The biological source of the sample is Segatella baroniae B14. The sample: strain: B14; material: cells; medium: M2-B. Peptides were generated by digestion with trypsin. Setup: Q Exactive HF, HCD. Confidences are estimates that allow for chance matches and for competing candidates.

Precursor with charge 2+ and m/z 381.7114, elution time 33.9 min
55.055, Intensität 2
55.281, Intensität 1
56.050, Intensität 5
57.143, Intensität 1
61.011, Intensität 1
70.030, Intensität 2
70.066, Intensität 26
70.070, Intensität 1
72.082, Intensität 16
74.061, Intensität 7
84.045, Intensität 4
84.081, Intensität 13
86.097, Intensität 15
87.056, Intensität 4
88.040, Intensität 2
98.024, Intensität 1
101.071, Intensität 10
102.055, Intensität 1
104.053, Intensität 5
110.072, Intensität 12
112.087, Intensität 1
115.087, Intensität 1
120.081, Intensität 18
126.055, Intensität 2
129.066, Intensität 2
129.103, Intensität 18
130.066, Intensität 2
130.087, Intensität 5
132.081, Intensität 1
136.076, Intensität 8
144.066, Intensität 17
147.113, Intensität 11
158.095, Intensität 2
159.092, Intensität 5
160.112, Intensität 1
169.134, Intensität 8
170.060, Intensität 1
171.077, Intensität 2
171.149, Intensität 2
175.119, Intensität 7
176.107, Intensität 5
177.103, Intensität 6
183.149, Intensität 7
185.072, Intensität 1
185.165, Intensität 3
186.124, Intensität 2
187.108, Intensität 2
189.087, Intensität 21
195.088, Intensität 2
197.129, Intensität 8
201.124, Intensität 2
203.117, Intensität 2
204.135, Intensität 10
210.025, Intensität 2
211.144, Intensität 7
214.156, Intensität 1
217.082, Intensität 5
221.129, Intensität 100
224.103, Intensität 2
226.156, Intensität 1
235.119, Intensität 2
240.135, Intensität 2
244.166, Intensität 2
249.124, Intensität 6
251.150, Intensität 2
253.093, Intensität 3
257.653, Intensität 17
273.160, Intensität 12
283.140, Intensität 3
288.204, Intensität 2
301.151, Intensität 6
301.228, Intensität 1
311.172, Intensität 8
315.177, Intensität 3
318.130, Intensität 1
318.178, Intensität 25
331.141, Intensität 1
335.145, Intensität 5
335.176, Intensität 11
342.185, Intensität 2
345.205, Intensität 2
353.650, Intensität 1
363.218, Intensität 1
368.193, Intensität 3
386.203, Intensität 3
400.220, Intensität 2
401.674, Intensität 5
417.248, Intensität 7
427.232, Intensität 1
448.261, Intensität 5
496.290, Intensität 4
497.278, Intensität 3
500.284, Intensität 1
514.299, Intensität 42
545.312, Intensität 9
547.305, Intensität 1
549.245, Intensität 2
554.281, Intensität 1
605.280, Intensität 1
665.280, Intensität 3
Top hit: TFPVNGK [almost certain]
Modifications: none
Chemical formula: C35H55N9O10
Share of listed intensity explained: 57%
Cleavages seen: 5 of 6
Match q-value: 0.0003
Residues whose order the peaks leave open: T1-F2
Peak labels:
70.066,immonium P
72.082,immonium V
74.061,a(1)+
84.081,immonium K-NH3
87.056,immonium N
120.081,immonium F
129.103,y(1)-H2O+
130.087,y(1)-NH3+
147.113,y(1)+
169.134,PV-CO internal
186.124,y(2)-H2O+
187.108,y(2)-NH3+
197.129,PV internal
204.135,y(2)+
221.129,a(2)+
249.124,b(2)+
257.653,y(5)++
301.151,y(3)-NH3+
311.172,PVN internal
318.178,y(3)+
368.193,PVNG internal
400.220,y(4)-NH3+
417.248,y(4)+
427.232,b(4)-H2O+
497.278,y(5)-NH3+
514.299,y(5)+